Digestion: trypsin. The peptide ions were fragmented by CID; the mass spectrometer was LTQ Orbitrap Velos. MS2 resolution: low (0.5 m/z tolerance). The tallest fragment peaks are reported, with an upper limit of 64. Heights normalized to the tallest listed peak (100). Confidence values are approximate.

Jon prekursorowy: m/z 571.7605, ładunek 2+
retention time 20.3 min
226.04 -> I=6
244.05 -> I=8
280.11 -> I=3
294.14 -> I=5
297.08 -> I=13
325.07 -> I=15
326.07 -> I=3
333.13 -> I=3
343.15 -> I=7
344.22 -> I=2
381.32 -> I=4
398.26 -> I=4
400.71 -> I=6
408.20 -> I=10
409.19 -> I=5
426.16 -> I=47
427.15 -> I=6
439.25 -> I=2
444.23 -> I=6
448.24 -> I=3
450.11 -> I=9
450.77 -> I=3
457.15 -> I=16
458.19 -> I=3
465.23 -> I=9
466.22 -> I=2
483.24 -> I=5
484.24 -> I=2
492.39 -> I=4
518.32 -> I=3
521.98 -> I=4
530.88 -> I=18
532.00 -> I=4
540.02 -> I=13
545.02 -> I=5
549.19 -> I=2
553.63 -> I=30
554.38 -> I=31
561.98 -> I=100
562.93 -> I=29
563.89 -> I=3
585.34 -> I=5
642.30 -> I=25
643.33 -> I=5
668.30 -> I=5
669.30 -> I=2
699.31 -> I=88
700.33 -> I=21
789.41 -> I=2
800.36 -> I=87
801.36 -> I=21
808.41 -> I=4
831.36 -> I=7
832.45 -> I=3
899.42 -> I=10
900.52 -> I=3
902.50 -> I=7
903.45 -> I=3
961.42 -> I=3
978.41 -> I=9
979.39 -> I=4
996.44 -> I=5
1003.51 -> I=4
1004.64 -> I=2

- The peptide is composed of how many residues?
  It has 10 residues.

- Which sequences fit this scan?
  ENVTGGQYM[Oxidation]K, probability 99%

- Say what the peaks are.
  294.14 [y2], 457.15 [y3], 585.34 [y4], 642.30 [y5], 699.31 [y6], 800.36 [y7], 400.71 [y7++], 899.42 [y8], 450.11 [y8++], 244.05 [b2], 343.15 [b3], 444.23 [b4], 439.25 [y3-H2O], 226.04 [b2-H2O], 325.07 [b3-H2O], 426.16 [b4-H2O], 483.24 [b5-H2O], 668.30 [b7-H2O], 831.36 [b8-H2O], 978.41 [b9-H2O], 458.19 [y3 isotope], 643.33 [y5 isotope], 700.33 [y6 isotope], 801.36 [y7 isotope], 900.52 [y8 isotope]

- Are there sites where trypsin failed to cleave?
  None present.

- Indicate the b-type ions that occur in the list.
  b2, b3 and b4.